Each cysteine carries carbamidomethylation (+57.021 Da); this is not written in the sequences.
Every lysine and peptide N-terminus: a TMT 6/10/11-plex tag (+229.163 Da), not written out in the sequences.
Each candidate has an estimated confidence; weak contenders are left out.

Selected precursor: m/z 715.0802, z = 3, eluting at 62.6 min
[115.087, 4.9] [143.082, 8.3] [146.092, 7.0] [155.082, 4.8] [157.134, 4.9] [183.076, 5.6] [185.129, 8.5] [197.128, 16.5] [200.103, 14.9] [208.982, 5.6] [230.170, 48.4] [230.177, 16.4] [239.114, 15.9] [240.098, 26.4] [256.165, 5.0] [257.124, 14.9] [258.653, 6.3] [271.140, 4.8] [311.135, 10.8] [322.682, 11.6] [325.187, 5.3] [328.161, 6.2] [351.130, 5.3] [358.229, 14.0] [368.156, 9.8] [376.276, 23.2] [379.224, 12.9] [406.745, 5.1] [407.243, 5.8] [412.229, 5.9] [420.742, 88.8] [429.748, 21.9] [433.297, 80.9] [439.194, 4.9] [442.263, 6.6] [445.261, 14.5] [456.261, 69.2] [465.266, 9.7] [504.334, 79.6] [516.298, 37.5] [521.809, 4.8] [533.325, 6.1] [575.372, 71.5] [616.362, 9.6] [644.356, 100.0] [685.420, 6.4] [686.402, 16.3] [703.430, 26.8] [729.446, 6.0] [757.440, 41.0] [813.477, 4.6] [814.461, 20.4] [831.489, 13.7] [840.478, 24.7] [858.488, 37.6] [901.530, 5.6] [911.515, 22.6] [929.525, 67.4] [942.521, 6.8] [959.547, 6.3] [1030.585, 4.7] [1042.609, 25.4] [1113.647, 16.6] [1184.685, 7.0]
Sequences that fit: {"QSAQLTALAAQQQAAGK": "high, 99%"}
Elemental formula: C86[13C]8H161N25[15N]2O29; Monoisotopic mass: 2142.2163 Da; Error: +1.2 ppm; Intensity explained: 68%; Backbone bonds with an ion: 16 of 16; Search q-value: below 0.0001; Source protein: Synapse-associated protein 1 (SYAP1, Q96A49); Residues: 211-227; Species: Homo sapiens; Residues the ladder does not order: none
Annotation:
115.087 int(AA-CO)
143.082 int(AA)
157.134 int(AL-CO)
185.129 int(AL)
200.103 int(AQ)
230.170 cleaved tag
256.165 int(ALA)
257.124 int(QQ)
271.140 int(AAQ)
328.161 int(AQQ)
358.229 b1
376.276 y1
433.297 y2
445.261 b2
504.334 y3
516.298 b3
575.372 y4
616.362 a4
644.356 b4
686.402 y5-NH3
703.430 y5
729.446 a5
757.440 b5
831.489 y6
840.478 b6-H2O
858.488 b6
901.530 a7
911.515 b7-H2O
929.525 b7
942.521 y7-NH3
959.547 y7
1030.585 y8
1042.609 b8
1113.647 b9
1184.685 b10

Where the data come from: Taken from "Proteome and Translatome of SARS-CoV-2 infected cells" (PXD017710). Source species: Homo sapiens. Proteins were subjected to digestion with trypsin. How were the spectra acquired? On Q Exactive HF, using HCD.